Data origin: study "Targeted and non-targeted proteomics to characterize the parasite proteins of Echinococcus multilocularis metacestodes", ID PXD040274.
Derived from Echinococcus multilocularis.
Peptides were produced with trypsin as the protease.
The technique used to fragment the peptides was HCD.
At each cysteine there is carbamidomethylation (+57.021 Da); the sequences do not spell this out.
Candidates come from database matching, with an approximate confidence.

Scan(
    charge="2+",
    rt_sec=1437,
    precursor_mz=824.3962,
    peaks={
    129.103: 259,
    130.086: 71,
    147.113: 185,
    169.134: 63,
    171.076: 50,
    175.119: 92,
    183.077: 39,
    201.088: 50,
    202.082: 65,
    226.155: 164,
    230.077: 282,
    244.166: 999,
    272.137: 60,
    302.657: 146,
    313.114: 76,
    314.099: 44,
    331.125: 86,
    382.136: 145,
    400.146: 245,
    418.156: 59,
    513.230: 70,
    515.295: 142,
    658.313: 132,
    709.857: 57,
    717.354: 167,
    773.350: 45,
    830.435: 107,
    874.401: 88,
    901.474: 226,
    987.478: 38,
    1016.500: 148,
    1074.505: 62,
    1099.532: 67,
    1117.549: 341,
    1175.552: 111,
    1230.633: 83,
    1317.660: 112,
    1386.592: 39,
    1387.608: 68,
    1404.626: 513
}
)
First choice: NDTSITDAISDRDPK
Reliability: 99%
PTMs: none
Mass error: +1.9 ppm
Matched intensity: 81%
Taxon: Echinococcus multilocularis
Peak labels:
- y2, 244.166
- b13, 1404.626
- y10, 1117.549
- b2, 230.077
- y1-H2O, 129.103
- b4-H2O, 400.146
- y8, 901.474
- y1, 147.113
- y6, 717.354
- y2-H2O, 226.155
- y9, 1016.500
- y4, 515.295
- y12, 1317.660
- y7, 830.435
- b3, 331.125
- y11, 1230.633
- b3-H2O, 313.114
- y1-NH3, 130.086
- b5-H2O, 513.230
- b13-NH3, 1387.608
- y10-H2O, 1099.532
- a2, 202.082
- internal-DR, 272.137
- b4, 418.156
- y13++, 709.857
- b3-NH3, 314.099